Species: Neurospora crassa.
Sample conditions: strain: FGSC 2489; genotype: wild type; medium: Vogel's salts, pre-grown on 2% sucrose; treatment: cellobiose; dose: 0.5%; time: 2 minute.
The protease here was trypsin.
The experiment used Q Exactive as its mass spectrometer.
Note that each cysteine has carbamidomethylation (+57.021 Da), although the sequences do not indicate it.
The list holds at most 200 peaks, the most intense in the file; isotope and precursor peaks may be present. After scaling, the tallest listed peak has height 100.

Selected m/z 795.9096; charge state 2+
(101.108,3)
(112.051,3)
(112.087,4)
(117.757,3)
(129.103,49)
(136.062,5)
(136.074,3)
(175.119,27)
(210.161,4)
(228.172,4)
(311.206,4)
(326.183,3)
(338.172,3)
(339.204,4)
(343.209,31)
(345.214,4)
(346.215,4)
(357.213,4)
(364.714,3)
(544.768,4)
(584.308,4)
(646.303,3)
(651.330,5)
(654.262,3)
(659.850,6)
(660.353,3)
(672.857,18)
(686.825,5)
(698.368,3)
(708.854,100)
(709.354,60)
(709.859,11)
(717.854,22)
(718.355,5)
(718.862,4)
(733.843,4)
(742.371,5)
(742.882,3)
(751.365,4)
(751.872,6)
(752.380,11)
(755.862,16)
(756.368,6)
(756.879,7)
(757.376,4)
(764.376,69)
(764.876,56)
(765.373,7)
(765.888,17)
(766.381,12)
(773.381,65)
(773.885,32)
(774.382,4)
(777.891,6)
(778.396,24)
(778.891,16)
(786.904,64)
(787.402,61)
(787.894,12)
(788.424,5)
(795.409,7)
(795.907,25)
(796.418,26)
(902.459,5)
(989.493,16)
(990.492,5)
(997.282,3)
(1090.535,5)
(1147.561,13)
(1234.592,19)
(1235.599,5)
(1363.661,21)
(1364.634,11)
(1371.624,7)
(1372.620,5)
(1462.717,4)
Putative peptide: KVESGTSNGTSSIPAR (confidence 99%)
Monoisotopic mass: 1589.8009 Da | Intensity explained: 45% | Protein: Serine/threonine-protein phosphatase 2A 56 kDa regulatory subunit (NCU03786, Q7S7P2) | Order taken from the database: G9-I13, P14-A15
Ions assigned: 175.119 y1, 343.209 y3, 788.424 y8, 902.459 y9, 989.493 y10, 1090.535 y11, 1147.561 y12, 1234.592 y13, 1363.661 y14, 1462.717 y15, 228.172 b2, 357.213 b3, 708.854 b15^2, 326.183 y3-NH3, 210.161 b2-H2O, 339.204 b3-H2O, 584.308 b6-H2O, 101.108 a1, 786.904 p-H2O^2, 795.907 p^2, 112.087 immonium R-NH3, 709.354 b15^2+i, 709.859 b15^2+2i, 787.402 p-H2O^2+i, 990.492 y10+i, 1235.599 y13+i